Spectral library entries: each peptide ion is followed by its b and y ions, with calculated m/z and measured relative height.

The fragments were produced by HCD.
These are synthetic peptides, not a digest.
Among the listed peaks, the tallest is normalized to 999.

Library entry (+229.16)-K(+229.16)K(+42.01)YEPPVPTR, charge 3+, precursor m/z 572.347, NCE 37
m/z 175.119: 360 (y_1),
m/z 276.167: 10 (y_2),
m/z 285.174: 20 (y_5^2),
m/z 294.218: 80 (b_1^2),
m/z 333.700: 130 (y_6^2),
m/z 373.219: 150 (y_3),
m/z 379.270: 220 (b_2^2),
m/z 460.802: 300 (b_3^2),
m/z 472.288: 20 (y_4),
m/z 525.323: 999 (b_4^2),
m/z 569.341: 180 (y_5),
m/z 573.850: 589 (b_5^2),
m/z 587.428: 40 (b_1),
m/z 622.376: 100 (b_6^2),
m/z 666.393: 699 (y_6),
m/z 671.910: 330 (b_7^2),
m/z 770.961: 60 (b_9^2),
m/z 795.436: 60 (y_7),
m/z 920.597: 20 (b_3),
m/z 958.499: 50 (y_8),
m/z 1049.640: 80 (b_4),
m/z 1128.605: 50 (y_9)

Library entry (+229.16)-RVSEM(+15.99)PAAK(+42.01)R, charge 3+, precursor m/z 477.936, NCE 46
m/z 175.119: 789 (y_1),
m/z 193.639: 250 (b_1^2),
m/z 243.174: 60 (b_2^2),
m/z 286.690: 180 (b_3^2),
m/z 292.679: 240 (y_5^2),
m/z 345.224: 90 (y_2),
m/z 351.211: 579 (b_4^2),
m/z 386.271: 80 (b_1),
m/z 416.262: 360 (y_3),
m/z 424.729: 130 (b_5^2),
m/z 473.255: 50 (b_6^2),
m/z 487.299: 659 (y_4),
m/z 508.773: 70 (b_7^2),
m/z 544.292: 30 (b_8^2),
m/z 572.372: 70 (b_3),
m/z 584.352: 999 (y_5),
m/z 701.414: 160 (b_4)

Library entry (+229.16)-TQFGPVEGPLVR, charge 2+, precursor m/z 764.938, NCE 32
m/z 175.119: 539 (y_1),
m/z 274.187: 34 (y_2),
m/z 331.218: 368 (b_1),
m/z 459.276: 448 (b_2),
m/z 484.324: 57 (y_4),
m/z 541.346: 999 (y_5),
m/z 606.345: 344 (b_3),
m/z 663.366: 344 (b_4),
m/z 670.388: 92 (y_6),
m/z 760.419: 23 (b_5),
m/z 769.457: 23 (y_7),
m/z 859.488: 253 (b_6),
m/z 866.509: 207 (y_8),
m/z 923.531: 459 (y_9),
m/z 988.530: 620 (b_7),
m/z 1045.552: 344 (b_8),
m/z 1070.599: 310 (y_10),
m/z 1198.658: 264 (y_11),
m/z 1255.688: 138 (b_10),
m/z 1354.757: 149 (b_11)

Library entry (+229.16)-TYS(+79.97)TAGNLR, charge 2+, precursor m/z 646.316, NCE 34
m/z 175.119: 999 (y_1),
m/z 288.203: 170 (y_2),
m/z 331.218: 490 (b_1),
m/z 402.246: 60 (y_3),
m/z 459.267: 240 (y_4),
m/z 494.281: 250 (b_2),
m/z 530.305: 190 (y_5),
m/z 631.352: 519 (y_6),
m/z 833.364: 50 (b_5)

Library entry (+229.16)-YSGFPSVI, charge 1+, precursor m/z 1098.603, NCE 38
m/z 132.102: 20 (y_1),
m/z 231.170: 40 (y_2),
m/z 393.234: 470 (b_1),
m/z 415.255: 70 (y_4),
m/z 480.266: 430 (b_2),
m/z 537.287: 999 (b_3),
m/z 684.355: 519 (b_4),
m/z 781.408: 50 (b_5),
m/z 868.440: 170 (b_6),
m/z 967.509: 50 (b_7)

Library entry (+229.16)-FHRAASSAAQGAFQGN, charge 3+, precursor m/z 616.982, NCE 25
m/z 133.061: 130 (y_1),
m/z 190.082: 180 (y_2),
m/z 318.141: 130 (y_3),
m/z 465.209: 70 (y_4),
m/z 493.772: 10 (b_7^2),
m/z 529.291: 50 (b_8^2),
m/z 536.246: 10 (y_5),
m/z 564.809: 120 (b_9^2),
m/z 593.268: 10 (y_6),
m/z 628.839: 230 (b_10^2),
m/z 657.349: 260 (b_11^2),
m/z 692.868: 999 (b_12^2),
m/z 721.326: 20 (y_7),
m/z 766.402: 380 (b_13^2),
m/z 830.431: 220 (b_14^2),
m/z 858.942: 70 (b_15^2)

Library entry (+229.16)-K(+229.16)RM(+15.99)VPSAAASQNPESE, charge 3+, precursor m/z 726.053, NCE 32
m/z 148.060: 60 (y_1),
m/z 235.092: 230 (y_2),
m/z 364.135: 20 (y_3),
m/z 461.188: 470 (y_4),
m/z 495.320: 20 (b_4^2),
m/z 575.231: 40 (y_5),
m/z 587.363: 10 (b_6^2),
m/z 622.881: 40 (b_7^2),
m/z 658.400: 80 (b_8^2),
m/z 693.918: 140 (b_9^2),
m/z 737.434: 130 (b_10^2),
m/z 801.464: 370 (b_11^2),
m/z 858.485: 999 (b_12^2),
m/z 971.533: 80 (b_14^2)

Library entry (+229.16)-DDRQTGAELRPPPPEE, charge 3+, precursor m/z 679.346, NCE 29
m/z 148.060: 325 (y_1),
m/z 308.666: 511 (b_3^2),
m/z 345.197: 999 (b_1),
m/z 372.696: 209 (b_4^2),
m/z 374.156: 186 (y_3),
m/z 423.219: 139 (b_5^2),
m/z 451.730: 93 (b_6^2),
m/z 460.224: 418 (b_2),
m/z 471.209: 627 (y_4),
m/z 487.249: 209 (b_7^2),
m/z 551.770: 883 (b_8^2),
m/z 568.261: 209 (y_5),
m/z 608.312: 163 (b_9^2),
m/z 616.325: 116 (b_3),
m/z 686.363: 767 (b_10^2),
m/z 783.415: 70 (b_12^2),
m/z 788.908: 302 (y_14^2),
m/z 821.415: 93 (y_7),
m/z 846.421: 604 (y_15^2),
m/z 934.499: 209 (y_8),
m/z 1063.542: 116 (y_9),
m/z 1134.579: 70 (y_10),
m/z 1191.600: 93 (y_11),
m/z 1292.648: 93 (y_12),
m/z 1420.707: 70 (y_13)

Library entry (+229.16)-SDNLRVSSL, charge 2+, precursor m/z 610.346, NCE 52
m/z 132.102: 180 (y_1),
m/z 219.134: 180 (y_2),
m/z 306.166: 20 (y_3),
m/z 317.202: 230 (b_1),
m/z 408.232: 60 (b_5^2),
m/z 432.229: 999 (b_2),
m/z 546.272: 849 (b_3),
m/z 561.336: 50 (y_5),
m/z 659.356: 220 (b_4),
m/z 674.420: 20 (y_6),
m/z 788.462: 50 (y_7)

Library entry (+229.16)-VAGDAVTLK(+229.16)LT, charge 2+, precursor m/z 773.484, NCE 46
m/z 329.239: 470 (b_1),
m/z 400.276: 190 (b_2),
m/z 457.297: 80 (b_3),
m/z 572.324: 999 (b_4),
m/z 590.407: 130 (y_3),
m/z 643.361: 509 (b_5),
m/z 657.413: 40 (b_9^2),
m/z 703.492: 70 (y_4),
m/z 742.430: 270 (b_6),
m/z 804.539: 70 (y_5),
m/z 843.477: 200 (b_7),
m/z 903.608: 20 (y_6),
m/z 956.561: 40 (b_8),
m/z 974.645: 30 (y_7),
m/z 1217.730: 10 (y_10)

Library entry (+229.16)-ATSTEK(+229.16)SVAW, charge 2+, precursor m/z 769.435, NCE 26
m/z 205.097: 10 (y_1),
m/z 276.134: 20 (y_2),
m/z 301.207: 100 (b_1),
m/z 402.255: 60 (b_2),
m/z 489.287: 30 (b_3),
m/z 538.821: 100 (b_6^2),
m/z 582.337: 170 (b_7^2),
m/z 590.335: 20 (b_4),
m/z 631.871: 729 (b_8^2),
m/z 667.390: 999 (b_9^2),
m/z 719.377: 80 (b_5),
m/z 819.493: 70 (y_5),
m/z 948.535: 20 (y_6),
m/z 1049.583: 20 (y_7),
m/z 1136.615: 50 (y_8),
m/z 1237.663: 90 (y_9)